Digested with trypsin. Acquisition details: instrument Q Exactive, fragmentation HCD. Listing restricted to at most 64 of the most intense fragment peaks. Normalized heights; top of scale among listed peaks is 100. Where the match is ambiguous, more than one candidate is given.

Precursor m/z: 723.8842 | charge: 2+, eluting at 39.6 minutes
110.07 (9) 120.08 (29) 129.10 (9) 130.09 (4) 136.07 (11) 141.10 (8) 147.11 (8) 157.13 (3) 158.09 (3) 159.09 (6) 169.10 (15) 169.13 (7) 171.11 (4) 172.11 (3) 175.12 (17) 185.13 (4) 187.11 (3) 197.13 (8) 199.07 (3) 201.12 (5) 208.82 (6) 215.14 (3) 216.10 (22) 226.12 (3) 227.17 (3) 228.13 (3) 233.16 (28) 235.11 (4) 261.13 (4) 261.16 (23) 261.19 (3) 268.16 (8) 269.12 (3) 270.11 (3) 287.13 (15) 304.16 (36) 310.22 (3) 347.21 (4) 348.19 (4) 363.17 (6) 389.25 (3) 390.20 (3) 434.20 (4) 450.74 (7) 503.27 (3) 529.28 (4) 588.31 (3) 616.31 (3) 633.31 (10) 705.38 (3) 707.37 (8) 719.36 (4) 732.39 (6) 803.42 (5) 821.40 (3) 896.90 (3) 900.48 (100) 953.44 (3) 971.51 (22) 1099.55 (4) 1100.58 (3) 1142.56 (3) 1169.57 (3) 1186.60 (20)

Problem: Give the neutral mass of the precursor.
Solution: Multiplying (m/z − 1.00728) by 2 gives a neutral mass of 1445.754 Da.

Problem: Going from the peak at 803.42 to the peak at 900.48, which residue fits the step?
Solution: Here the gap is 97.06, a match for proline (P) with its residue mass of 97.05.

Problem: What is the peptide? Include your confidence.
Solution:
1) LFSQAPAVTLDER	0.99

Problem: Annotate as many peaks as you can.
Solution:
| m/z | ion |
|---|---|
| 175.12 | y1 |
| 304.16 | y2 |
| 633.31 | y5 |
| 732.39 | y6 |
| 803.42 | y7 |
| 900.48 | y8 |
| 450.74 | y8²⁺ |
| 971.51 | y9 |
| 1186.60 | y11 |
| 261.16 | b2 |
| 348.19 | b3 |
| 158.09 | y1-NH3 |
| 287.13 | y2-NH3 |
| 1169.57 | y11-NH3 |
| 529.28 | b5-H2O |
| 233.16 | a2 |
| 141.10 | internal AP-CO |
| 169.10 | internal AP |
| 171.11 | internal AV |
| 197.13 | internal TL-H2O |
| 201.12 | internal VT |
| 215.14 | internal TL |
| 216.10 | internal SQ |
| 235.11 | internal FS |
| 268.16 | internal PAV |
| 363.17 | internal FSQ |
| 434.20 | internal FSQA |
| 120.08 | immonium F |

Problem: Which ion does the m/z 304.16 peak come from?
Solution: The peak at m/z 304.16 is the ion y2, which here means the last 2 residues (ER), charge 1+.